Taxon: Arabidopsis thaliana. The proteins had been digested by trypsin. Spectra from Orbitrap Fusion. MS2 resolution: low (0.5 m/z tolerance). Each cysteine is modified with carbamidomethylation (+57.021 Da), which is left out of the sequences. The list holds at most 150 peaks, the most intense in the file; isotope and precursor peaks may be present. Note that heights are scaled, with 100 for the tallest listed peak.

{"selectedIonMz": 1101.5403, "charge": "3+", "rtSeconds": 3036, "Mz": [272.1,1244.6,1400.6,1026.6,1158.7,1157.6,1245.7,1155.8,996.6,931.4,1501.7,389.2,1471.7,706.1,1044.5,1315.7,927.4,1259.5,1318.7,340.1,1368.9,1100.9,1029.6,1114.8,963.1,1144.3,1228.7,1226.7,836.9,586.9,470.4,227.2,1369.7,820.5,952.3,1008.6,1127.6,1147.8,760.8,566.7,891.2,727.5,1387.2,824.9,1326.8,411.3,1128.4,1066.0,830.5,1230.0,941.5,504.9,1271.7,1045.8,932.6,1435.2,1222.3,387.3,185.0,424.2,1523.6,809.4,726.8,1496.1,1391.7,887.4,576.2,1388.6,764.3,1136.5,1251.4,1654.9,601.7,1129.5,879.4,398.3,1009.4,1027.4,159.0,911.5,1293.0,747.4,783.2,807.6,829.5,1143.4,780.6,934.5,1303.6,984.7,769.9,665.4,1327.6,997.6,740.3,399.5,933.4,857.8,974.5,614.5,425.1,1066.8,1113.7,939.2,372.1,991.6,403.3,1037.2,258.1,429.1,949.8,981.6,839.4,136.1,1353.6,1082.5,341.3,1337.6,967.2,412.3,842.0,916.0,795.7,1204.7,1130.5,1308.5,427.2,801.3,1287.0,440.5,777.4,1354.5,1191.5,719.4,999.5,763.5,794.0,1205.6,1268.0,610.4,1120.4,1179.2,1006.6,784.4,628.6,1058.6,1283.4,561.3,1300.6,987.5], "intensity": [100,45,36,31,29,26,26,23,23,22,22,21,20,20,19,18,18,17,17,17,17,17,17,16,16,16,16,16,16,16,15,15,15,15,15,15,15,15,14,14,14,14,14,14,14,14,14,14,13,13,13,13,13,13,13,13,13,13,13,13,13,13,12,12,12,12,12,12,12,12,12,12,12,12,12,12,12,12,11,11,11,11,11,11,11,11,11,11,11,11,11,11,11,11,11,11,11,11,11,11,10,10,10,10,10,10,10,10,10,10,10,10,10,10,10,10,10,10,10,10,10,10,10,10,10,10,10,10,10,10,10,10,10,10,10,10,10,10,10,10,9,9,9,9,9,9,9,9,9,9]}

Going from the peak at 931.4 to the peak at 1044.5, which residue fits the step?
The residue mass of leucine or isoleucine (L/I) is 113.1, which matches the gap of 113.1.

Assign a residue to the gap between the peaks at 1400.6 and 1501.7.
The residue matching the gap of 101.1 is threonine (T), residue mass 101.0.

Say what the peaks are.
272.1 y2, 387.3 y3, 1127.6 y9, 1400.6 y12, 1501.7 y13, 981.6 y17(2+), 372.1 b4, 830.5 b8, 931.4 b9, 1044.5 b10, 1157.6 b11, 1244.6 b12, 1654.9 b16, 1226.7 b12-H2O, 1026.6 y8 or b10-H2O, 136.1 immonium Y, 932.6 b9+i, 1245.7 b12+i

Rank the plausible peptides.
KSGVEITDTILSPEIAFTGDTTSEYM(ox)LDPR
Conf.: 0.99
Other contenders: none close

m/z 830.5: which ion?
The ion b8 gives the peak at m/z 830.5; it corresponds to the first 8 residues (KSGVEITD), charge 1+.

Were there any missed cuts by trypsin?
1; cleavage was missed after K1.